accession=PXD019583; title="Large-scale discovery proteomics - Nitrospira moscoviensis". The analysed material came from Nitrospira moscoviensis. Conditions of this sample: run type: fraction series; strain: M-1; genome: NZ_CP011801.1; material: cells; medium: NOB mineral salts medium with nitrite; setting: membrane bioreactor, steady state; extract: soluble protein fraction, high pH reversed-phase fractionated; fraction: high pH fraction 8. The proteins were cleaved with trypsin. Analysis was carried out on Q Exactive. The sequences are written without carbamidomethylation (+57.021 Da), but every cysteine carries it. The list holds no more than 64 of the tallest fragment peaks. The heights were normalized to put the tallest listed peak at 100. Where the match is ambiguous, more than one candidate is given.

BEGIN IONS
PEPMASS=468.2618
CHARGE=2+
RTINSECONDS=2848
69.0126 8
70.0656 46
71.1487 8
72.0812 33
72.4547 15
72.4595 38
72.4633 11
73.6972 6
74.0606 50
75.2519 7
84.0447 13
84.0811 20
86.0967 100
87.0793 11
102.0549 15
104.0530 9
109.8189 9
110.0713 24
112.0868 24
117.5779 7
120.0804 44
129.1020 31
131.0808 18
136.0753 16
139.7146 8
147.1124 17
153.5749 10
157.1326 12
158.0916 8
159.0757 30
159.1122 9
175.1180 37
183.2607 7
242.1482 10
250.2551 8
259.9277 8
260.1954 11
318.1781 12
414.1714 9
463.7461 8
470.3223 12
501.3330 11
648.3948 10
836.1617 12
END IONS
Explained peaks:
- y1 +K, 147.11
- y2 +I, 260.20
- y5 +GLA, 501.33
- b2 +TG, 159.08
- y1-H2O, 129.10
- a1, 74.06
- a2, 131.08
- internal GLA, 242.15
- imm. E-H2O, 84.04
- imm. K-NH3, 84.08
- imm. L/I, 86.10
- imm. E, 102.05
- imm. F, 120.08
Candidate sequences:
#1 TGEFGLAIK, 0.98
Chemical formula: C43H70N10O13 | Calculated monoisotopic mass: 934.5124 Da | Error: -3.6 ppm | Explained intensity: 46% | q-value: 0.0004 | Source protein: Uncharacterized protein (NITMOv2_0909, A0A0K2G8Q7) | Protein positions: 116-124 | Observed mass: 934.509 Da